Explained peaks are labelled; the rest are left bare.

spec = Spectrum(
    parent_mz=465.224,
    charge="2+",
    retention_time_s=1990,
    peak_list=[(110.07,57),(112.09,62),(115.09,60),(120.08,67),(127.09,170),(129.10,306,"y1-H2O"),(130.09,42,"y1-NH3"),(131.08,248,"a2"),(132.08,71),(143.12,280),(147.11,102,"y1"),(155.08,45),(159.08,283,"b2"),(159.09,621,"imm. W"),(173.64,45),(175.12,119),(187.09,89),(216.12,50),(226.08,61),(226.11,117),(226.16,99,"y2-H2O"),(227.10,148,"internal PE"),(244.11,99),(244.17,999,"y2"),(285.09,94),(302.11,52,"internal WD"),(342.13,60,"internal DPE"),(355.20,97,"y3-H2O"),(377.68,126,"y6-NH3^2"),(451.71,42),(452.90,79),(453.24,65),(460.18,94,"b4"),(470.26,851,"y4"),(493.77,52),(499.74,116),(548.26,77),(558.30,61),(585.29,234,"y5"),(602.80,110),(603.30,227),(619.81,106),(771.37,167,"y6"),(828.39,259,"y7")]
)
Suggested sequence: TGWDPEPK
P(correct): 99%
Modifications: none
Intensity explained: 66%
Cleavages seen: 6 of 7
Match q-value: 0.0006
Protein match: Complement factor H isoform X1 (CFH, A0ABM5G969)
Location: 379-386
Observed mass: 928.433 Da
Residues whose order the peaks leave open: P5-E6

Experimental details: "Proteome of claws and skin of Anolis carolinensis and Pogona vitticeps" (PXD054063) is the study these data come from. The study covers Anolis carolinensis and Pogona vitticeps. Tissue lysed in urea/thiourea/CHAPSO/DTT at 70 °C, homogenized, reduced, alkylated, SP3 bead cleanup, trypsin/LysC digestion, SPE; nano-LC Ultimate 3000 with Orbitrap Exploris 480 and FAIMS. Sample conditions: material: back skin. Digestion protease: trypsin. Recorded with HCD fragmentation (instrument: Orbitrap Exploris 480).